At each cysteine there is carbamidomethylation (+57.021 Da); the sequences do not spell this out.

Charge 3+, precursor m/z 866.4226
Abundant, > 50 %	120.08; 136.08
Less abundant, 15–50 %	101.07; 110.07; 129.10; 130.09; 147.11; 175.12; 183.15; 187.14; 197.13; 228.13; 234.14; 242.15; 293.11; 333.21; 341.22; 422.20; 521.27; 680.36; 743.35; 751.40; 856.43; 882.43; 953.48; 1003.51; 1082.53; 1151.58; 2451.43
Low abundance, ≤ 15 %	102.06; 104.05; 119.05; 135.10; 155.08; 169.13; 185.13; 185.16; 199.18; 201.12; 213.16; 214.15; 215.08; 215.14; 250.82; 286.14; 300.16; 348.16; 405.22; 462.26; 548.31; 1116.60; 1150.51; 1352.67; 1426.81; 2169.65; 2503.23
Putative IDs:
  KEEENLLFYSVYEAMAFAEVSK (confidence 99%)
Mods: none; Elemental formula: C119H177N25O38S; Explained intensity: 59%; From protein: Sulfate transporter (SLC26A2, P50443); Protein positions: 702-723; Organism: Homo sapiens; Order not shown by the fragments: K1-L6, Y9-V11, F17-A18
Interpreted peaks: 102.06: E immonium | 104.05: M immonium | 120.08: F immonium | 129.10: y1-H2O | 130.09: y1-NH3 | 136.08: Y immonium | 147.11: y1 | 228.13: NL internal | 234.14: y2 | 293.11: YE internal | 300.16: AEV internal | 333.21: y3 | 341.22: NLL internal | 348.16: FAE internal | 462.26: y4 | 680.36: y6 | 743.35: b6 | 751.40: y7 | 856.43: b7 | 882.43: y8 | 953.48: y9 | 1003.51: b8 | 1082.53: y10 | 1352.67: b11

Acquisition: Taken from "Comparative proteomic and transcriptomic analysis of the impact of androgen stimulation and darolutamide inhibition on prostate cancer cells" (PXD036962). Organism(s): Homo sapiens. Proteins were digested with trypsin. Setup: Q Exactive Plus, HCD.